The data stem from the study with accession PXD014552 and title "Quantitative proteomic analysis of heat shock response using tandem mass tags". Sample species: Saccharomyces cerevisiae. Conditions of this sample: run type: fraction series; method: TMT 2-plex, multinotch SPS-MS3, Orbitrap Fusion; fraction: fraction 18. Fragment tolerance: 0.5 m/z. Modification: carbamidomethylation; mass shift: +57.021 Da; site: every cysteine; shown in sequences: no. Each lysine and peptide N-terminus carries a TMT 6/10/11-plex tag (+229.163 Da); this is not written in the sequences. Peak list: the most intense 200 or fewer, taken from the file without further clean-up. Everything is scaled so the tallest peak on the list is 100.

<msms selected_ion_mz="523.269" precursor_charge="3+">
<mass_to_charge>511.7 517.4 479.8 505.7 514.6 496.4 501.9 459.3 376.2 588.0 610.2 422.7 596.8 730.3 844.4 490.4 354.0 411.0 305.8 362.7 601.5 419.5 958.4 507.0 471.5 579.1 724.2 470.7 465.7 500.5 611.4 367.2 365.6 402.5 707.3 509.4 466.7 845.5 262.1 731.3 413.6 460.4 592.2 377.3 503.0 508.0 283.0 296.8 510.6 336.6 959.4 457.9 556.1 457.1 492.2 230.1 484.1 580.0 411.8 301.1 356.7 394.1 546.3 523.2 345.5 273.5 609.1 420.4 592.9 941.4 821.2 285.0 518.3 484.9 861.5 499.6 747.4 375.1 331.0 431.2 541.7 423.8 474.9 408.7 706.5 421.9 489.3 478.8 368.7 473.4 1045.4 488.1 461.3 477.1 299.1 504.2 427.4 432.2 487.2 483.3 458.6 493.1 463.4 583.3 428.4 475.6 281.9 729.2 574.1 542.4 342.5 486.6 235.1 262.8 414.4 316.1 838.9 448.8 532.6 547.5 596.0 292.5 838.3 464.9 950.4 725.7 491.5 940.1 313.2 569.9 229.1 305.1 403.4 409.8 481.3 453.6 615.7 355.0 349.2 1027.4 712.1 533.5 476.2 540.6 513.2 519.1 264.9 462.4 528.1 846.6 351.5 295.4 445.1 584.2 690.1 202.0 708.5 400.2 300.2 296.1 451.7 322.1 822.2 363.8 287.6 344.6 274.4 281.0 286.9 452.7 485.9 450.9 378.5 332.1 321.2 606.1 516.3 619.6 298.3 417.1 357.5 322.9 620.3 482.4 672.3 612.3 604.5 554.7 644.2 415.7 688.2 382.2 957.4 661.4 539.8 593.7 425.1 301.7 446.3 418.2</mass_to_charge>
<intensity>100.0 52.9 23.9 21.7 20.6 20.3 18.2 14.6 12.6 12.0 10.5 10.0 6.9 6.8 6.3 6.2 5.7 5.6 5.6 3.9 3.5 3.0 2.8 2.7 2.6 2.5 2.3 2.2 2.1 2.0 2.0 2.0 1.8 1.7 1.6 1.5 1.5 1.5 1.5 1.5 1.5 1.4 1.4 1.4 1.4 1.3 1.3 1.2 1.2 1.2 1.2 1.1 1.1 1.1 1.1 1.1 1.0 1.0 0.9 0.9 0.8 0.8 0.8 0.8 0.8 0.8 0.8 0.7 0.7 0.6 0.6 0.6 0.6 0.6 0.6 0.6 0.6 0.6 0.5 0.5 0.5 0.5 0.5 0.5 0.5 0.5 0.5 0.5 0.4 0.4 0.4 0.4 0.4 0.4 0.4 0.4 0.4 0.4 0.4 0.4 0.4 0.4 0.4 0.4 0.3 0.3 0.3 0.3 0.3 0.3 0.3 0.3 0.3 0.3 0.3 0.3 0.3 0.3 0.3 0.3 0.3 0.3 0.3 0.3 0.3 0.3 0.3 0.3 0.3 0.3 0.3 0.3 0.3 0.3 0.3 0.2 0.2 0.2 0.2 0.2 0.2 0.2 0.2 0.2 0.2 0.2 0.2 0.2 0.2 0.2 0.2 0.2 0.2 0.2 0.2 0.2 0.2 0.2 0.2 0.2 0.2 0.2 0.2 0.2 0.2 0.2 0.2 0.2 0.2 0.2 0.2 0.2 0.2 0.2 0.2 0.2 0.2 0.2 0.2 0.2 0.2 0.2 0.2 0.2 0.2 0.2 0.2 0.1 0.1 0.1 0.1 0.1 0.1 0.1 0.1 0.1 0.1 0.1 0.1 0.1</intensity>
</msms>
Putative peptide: HFSENNSM(ox)K 0.99
Modified residues: oxidation on M8; Chemical formula: C61[13C]8H108N16[15N]2O21S; Bond coverage: 4 of 8; Source protein: Coatomer subunit gamma (SEC21, P32074); Measured neutral mass: 1566.785 Da
Assignments: precursor-H2O^3 at 517.4, b6^2 at 479.8, b7-H2O^2 or b7-NH3^2 at 514.6, y1 at 376.2, b8-H2O^2 at 588.0, y3 at 610.2, b5^2 at 422.7, b8^2 at 596.8, b4 at 730.3, b5 at 844.4, y3^2 at 305.8, y4^2 at 362.7, b6 at 958.4, y4 at 724.2, b6-H2O^2 at 470.7, y3+i at 611.4, b5+i at 845.5, b4+i at 731.3, y1+i at 377.3, b6+i at 959.4